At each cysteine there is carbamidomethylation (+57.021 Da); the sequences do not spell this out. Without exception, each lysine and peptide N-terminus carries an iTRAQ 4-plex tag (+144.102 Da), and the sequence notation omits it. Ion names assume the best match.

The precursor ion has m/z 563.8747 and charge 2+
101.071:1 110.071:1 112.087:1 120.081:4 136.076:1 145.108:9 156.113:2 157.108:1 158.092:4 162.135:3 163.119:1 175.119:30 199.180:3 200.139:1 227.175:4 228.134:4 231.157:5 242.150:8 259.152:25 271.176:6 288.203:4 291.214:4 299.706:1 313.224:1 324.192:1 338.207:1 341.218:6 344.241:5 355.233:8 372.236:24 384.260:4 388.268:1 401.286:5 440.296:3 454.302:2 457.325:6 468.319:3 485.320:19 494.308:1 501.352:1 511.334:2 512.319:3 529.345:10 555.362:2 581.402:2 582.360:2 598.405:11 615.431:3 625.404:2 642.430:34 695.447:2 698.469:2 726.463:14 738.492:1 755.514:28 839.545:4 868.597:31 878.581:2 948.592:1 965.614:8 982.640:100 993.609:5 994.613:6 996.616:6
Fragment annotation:
- 175.119: y1 +R
- 288.203: y2 +L
- 401.286: y3 +L
- 529.345: y4 +Q
- 642.430: y5 +L
- 755.514: y6 +I
- 868.597: y7 +L
- 259.152: b1 +N
- 372.236: b2 +L
- 485.320: b3 +I
- 598.405: b4 +L
- 726.463: b5 +Q
- 839.545: b6 +L
- 157.108: y1-18
- 158.092: y1-17
- 271.176: y2-17
- 384.260: y3-17
- 511.334: y4-18
- 512.319: y4-17
- 625.404: y5-17
- 738.492: y6-17
- 231.157: a1
- 344.241: a2
- 457.325: a3
- 698.469: a5
- 555.362: parent-17^2+
- 199.180: LI-28 internal
- 227.175: LI internal
- 242.150: LQ internal
- 355.233: ILQ internal
- 468.319: LILQ internal
- 101.071: imm(Q)
- 112.087: imm(R-17)
- 145.108: intact tag
Candidates, best first:
- NLILQLLR | 0.99
Modified residues: only the fixed ones; Calculated monoisotopic mass: 1125.7356 Da; Mass error: -0.6 ppm; Intensity explained: 64%; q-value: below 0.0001; Precursor neutral mass: 1125.735 Da

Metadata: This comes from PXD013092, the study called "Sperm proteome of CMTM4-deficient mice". Derived from Mus musculus. Conditions of this sample: material: sperm; itraq mix: Cmtm4 knockout and wild type. Peptides were generated by digestion with trypsin. Spectrometer: Q Exactive.